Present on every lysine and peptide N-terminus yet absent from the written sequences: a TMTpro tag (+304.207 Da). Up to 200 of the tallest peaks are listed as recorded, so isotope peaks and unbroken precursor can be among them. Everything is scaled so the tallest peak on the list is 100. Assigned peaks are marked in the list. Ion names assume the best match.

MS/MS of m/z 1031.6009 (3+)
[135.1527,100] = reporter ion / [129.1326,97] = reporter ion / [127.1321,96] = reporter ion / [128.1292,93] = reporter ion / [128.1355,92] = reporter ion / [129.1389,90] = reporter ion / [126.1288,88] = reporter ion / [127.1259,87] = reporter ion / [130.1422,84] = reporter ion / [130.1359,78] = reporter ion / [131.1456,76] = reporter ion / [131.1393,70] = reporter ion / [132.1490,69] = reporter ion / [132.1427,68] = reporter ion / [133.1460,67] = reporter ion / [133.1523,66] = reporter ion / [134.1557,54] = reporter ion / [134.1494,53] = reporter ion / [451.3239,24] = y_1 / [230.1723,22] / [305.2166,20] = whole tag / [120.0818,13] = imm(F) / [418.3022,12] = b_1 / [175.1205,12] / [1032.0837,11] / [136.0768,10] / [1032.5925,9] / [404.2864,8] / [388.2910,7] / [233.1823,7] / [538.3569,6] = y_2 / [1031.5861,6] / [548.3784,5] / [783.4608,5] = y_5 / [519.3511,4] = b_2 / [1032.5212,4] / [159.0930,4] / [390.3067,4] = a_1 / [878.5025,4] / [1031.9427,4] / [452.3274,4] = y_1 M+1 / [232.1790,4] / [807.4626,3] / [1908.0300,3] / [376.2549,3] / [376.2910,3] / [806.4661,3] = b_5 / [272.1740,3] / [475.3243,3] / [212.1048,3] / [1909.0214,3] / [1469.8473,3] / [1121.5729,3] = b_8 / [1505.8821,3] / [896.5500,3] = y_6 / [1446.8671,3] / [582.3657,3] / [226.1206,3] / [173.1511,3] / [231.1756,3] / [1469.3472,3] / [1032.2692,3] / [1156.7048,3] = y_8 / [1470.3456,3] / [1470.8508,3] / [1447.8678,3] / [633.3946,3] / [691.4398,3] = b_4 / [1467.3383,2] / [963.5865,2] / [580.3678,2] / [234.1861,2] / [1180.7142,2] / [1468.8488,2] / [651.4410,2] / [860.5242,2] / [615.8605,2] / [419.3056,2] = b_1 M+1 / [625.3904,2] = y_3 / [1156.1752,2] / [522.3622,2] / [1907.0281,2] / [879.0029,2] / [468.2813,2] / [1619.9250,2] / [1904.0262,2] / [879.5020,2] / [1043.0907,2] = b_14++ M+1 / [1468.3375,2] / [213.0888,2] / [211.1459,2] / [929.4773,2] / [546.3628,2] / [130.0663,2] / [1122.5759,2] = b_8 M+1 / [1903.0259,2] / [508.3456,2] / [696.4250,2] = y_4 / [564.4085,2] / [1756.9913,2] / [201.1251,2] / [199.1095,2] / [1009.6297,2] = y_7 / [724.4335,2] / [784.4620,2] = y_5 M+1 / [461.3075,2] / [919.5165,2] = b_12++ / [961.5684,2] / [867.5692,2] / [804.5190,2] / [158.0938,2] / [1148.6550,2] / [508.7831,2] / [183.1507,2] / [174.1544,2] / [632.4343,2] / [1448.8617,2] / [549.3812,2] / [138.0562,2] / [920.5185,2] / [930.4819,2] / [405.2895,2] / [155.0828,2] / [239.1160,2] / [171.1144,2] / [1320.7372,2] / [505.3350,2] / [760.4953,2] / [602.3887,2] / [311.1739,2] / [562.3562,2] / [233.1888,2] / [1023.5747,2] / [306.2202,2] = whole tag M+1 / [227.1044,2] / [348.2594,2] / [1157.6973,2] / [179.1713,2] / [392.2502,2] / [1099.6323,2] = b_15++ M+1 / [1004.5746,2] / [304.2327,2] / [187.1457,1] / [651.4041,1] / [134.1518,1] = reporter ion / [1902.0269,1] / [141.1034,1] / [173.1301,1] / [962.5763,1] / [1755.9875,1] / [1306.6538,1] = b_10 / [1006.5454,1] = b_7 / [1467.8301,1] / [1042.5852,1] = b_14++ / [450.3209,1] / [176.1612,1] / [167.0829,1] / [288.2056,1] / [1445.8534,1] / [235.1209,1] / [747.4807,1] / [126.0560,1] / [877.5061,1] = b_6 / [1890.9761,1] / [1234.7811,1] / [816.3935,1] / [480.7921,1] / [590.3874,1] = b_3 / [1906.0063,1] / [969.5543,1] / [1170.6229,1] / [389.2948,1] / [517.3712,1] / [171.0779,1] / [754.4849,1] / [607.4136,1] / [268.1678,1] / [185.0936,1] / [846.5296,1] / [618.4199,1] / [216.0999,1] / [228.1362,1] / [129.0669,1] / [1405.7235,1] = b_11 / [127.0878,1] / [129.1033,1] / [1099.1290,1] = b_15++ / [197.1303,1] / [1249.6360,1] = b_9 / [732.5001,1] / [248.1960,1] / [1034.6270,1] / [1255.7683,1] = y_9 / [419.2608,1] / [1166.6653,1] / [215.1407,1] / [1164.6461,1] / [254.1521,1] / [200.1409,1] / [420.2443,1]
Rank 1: ITATDAEDQGVKVFLISASSK (0.99)
Formula: C119[13C]21H233N27[15N]6O43 | Theoretical neutral mass: 3091.7587 Da | Share of listed intensity explained: 81% | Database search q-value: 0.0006 | Species: Mus musculus | Order taken from the database: none

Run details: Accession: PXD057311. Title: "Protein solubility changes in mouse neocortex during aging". The biological material was derived from Mus musculus. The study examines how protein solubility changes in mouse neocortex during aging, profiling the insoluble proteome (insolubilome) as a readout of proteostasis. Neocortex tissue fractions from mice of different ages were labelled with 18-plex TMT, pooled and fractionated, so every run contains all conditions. Sample conditions: run type: fraction series; material: neocortex; fraction: basic pH fraction 20. Enzymatic digestion was performed using trypsin. Data were collected with HCD fragmentation on Orbitrap Exploris 480.